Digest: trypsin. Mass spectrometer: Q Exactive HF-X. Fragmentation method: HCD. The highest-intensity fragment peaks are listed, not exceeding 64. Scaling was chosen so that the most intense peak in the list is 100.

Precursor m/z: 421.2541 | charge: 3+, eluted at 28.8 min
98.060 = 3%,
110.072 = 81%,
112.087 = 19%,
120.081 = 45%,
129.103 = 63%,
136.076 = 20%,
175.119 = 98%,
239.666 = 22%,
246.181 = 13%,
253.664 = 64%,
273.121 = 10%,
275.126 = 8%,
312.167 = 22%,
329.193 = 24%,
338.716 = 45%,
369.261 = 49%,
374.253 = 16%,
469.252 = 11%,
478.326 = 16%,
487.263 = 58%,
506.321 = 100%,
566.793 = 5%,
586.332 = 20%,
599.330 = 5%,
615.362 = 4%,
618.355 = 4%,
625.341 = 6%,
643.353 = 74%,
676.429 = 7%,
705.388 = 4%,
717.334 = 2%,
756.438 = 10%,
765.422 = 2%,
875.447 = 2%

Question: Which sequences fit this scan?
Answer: RVIHLGVGTPGR
Reliability: 99%

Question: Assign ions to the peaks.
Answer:
506.321 → b4
175.119 → y1
110.072 → imm(H)
643.353 → y7
253.664 → b4^2+
487.263 → y5
369.261 → b3
338.716 → b6^2+
329.193 → y3
312.167 → y3-NH3
586.332 → y6
112.087 → imm(R-NH3)
478.326 → a4
469.252 → y5-H2O
756.438 → y8
676.429 → b6
625.341 → y7-H2O

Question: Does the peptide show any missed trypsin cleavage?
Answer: 1, after R1.

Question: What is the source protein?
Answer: Protein CMSS1 (Cmss1, Q9CZT6), residues 201 to 212.

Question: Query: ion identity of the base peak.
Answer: m/z 506.321: b4, the first 4 residues (RVIH), charge 1+.